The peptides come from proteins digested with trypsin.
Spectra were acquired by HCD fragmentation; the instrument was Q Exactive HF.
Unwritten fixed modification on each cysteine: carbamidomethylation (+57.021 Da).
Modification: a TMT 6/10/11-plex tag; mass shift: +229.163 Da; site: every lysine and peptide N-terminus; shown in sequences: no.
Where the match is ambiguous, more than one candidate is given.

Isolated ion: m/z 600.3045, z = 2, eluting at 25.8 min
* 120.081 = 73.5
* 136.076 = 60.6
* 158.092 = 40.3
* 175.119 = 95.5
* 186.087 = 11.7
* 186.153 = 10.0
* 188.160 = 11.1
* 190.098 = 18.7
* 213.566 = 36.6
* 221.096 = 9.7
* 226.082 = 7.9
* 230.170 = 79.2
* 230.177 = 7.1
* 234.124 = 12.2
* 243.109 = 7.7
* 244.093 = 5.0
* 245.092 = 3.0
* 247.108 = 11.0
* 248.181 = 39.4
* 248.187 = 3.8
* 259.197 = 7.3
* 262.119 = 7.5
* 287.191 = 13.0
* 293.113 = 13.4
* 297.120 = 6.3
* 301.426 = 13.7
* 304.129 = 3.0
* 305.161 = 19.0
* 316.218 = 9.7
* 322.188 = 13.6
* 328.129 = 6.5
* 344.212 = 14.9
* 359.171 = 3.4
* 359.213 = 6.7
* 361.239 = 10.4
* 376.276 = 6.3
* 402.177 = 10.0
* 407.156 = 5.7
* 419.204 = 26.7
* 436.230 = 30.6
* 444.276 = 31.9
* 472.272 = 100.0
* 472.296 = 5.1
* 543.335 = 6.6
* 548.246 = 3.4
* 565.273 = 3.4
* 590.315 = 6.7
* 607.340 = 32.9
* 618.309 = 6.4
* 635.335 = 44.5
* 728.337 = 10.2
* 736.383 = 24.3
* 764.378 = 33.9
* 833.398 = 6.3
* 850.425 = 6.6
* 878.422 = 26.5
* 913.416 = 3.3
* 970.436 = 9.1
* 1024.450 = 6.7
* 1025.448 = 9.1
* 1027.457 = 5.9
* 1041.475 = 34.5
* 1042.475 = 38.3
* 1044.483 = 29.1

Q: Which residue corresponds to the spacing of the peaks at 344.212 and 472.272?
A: The peaks are 128.060 apart, matching glutamine (Q) with residue mass 128.059.

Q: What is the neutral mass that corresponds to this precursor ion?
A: 1198.594 Da, from (m/z − 1.00728) × 2.

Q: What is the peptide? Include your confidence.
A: GGQYENFR
Posterior probability: 99%

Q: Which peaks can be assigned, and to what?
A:
120.081  imm F
136.076  imm Y
158.092  y1-17
175.119  y1
186.087  internal GQ
226.082  internal EN-18
230.170  whole tag
234.124  internal NF-28
244.093  internal EN
259.197  a1
262.119  internal NF
287.191  b1
293.113  internal YE
305.161  y2-17
316.218  a2
322.188  y2
344.212  b2
407.156  internal YEN
419.204  y3-17
436.230  y3
444.276  a3
472.272  b3
548.246  y4-17
565.273  y4
607.340  a4
618.309  b4-17
635.335  b4
728.337  y5
736.383  a5
764.378  b5
850.425  a6
878.422  b6
913.416  y7